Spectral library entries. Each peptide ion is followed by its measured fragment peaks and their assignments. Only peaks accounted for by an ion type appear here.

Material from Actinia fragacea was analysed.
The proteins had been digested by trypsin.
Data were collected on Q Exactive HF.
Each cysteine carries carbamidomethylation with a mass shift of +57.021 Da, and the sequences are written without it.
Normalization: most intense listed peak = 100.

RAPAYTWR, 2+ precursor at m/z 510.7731
112.087 21 immonium R-NH3
136.076 97 immonium Y
157.108 30 y1-H2O
158.092 21 y1-NH3
159.091 100 immonium W
175.119 96 y1
200.150 14 a2
211.118 21 b2-NH3
228.145 14 b2
240.134 15 internal-APA
344.171 20 y2-NH3
397.203 13 y6^2+
502.258 78 precursor-NH3^2+
559.296 29 b5
632.350 17 a6
642.335 11 b6-H2O
660.344 48 b6
696.344 9 y5
793.398 70 y6
818.432 24 a7
846.422 13 b7
864.435 47 y7
ID confidence: high

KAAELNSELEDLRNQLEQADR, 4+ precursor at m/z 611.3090
102.055 47 immonium E
175.118 51 y1
199.070 14 internal-SE-H2O
215.138 21 internal-EL-CO
217.081 16 internal-SE
243.133 13 internal-EL
348.686 13 b7-H2O^2+
357.690 12 b7^2+
361.180 23 y3
400.216 23 b4
489.238 39 y4
513.300 18 b5
618.280 37 y5
621.827 96 y10^2+
627.341 12 b6
679.343 70 y11^2+
714.376 13 b7
731.361 13 y6
734.854 32 y12-H2O^2+
743.862 97 y12^2+
792.394 17 b14^2+
800.404 100 y13^2+
825.400 10 b8-H2O
826.389 24 b8-NH3
843.415 44 b8
856.419 21 b15^2+
908.433 14 y15^2+
908.939 18 y15^2+ 13C
956.495 12 b9
ID confidence: high

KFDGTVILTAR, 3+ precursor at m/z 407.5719
120.081 100 immonium F
158.092 21 y1-NH3
175.119 83 y1
246.155 13 y2
276.169 8 b2
330.176 7 y3-NH3
347.202 58 y3
442.276 8 y4-H2O
460.286 100 y4
531.254 16 b5-H2O
549.266 11 b5
573.370 25 y5
620.337 11 a6
630.322 14 b6-H2O
648.333 24 b6
761.416 13 b7
ID confidence: high

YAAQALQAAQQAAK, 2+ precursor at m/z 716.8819
101.071 42 immonium Q
129.102 30 y1-H2O
130.086 14 y1-NH3
136.076 69 immonium Y
147.112 34 y1
200.103 60 internal-AQ
200.140 12 y2-H2O
201.124 11 y2-NH3
207.112 50 a2
218.150 33 y2
235.107 100 b2
271.139 58 internal-AAQ
289.187 23 y3
306.144 38 b3
313.187 13 internal-QAL
328.162 8 internal-AQQ
342.178 27 internal-AAQA
384.226 20 internal-AQAL
399.199 8 internal-QAAQ
417.176 15 b4-NH3
417.246 27 y4
434.204 21 b4
477.249 8 a5
505.241 18 b5
528.277 8 y5-NH3
545.306 20 y5
616.338 46 y6
618.322 10 b6
687.377 82 y7
798.407 33 y8-NH3
815.434 65 y8
928.520 87 y9
999.555 90 y10
1110.593 12 y11-NH3
1127.621 18 y11
1198.658 17 y12
ID confidence: high

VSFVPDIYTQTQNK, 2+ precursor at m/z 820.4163
120.081 88 immonium F
129.102 10 y1-H2O
136.075 6 immonium Y
147.112 5 y1
169.097 6 b2-H2O
185.091 5 internal-PD-CO
187.107 9 b2
197.128 3 internal-VP
212.102 3 internal-TQ-H2O
213.086 16 internal-PD
219.149 20 internal-FV-CO
230.113 3 internal-TQ
235.107 8 internal-SF
247.143 3 internal-FV
261.155 5 y2
306.180 3 a3
316.165 100 b3-H2O
326.170 12 internal-PDI
334.175 43 b3
389.212 4 y3
405.248 20 a4
433.242 7 b4
489.232 4 internal-PDIY
490.260 14 y4
590.282 4 internal-PDIYT
595.788 3 y10-NH3^2+
604.297 10 y10^2+
618.318 5 y5
718.338 4 internal-PDIYTQ
719.366 18 y6
882.428 21 y7
995.513 13 y8
1110.536 11 y9
1189.576 7 y10-H2O
1190.570 8 y10-NH3
1207.591 100 y10
1306.659 3 y11
ID confidence: high

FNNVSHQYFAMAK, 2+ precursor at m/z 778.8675
101.071 9 immonium Q
104.053 37 immonium M
110.071 26 immonium H
120.081 88 immonium F
129.102 76 y1-H2O
130.086 44 y1-NH3
136.075 29 immonium Y
147.112 83 y1
186.123 16 internal-NV-CO
200.139 19 y2-H2O
214.118 10 internal-NV
218.149 82 y2
225.097 14 internal-SH
229.092 14 internal-NN
245.091 9 b2-NH3
262.117 95 b2
266.124 13 internal-HQ
301.149 7 internal-NVS
328.161 12 internal-NNV
349.190 37 y3
353.155 12 internal-SHQ
359.134 20 b3-NH3
376.160 64 b3
420.226 26 y4
447.236 16 a4
475.228 15 b4
487.210 10 b8-NH3^2+
495.723 8 b8^2+
498.240 10 y8^2+
541.754 9 y9^2+
562.258 9 b5
567.295 16 y5
591.289 20 y10^2+
604.778 10 b10^2+
648.312 20 y11^2+
671.324 10 a6
699.316 16 b6
705.331 21 y12^2+
730.353 31 y6
770.346 14 precursor-NH3^2+
827.376 32 b7
841.387 10 y7-NH3
858.412 29 y7
973.423 12 b8-NH3
990.440 26 b8
995.471 38 y8
1082.508 100 y9
1120.476 11 b9-NH3
1137.502 23 b9
1181.571 24 y10
1191.522 16 b10-NH3
1208.542 51 b10
1295.613 13 y11
1339.587 23 b11
1410.628 15 b12
ID confidence: high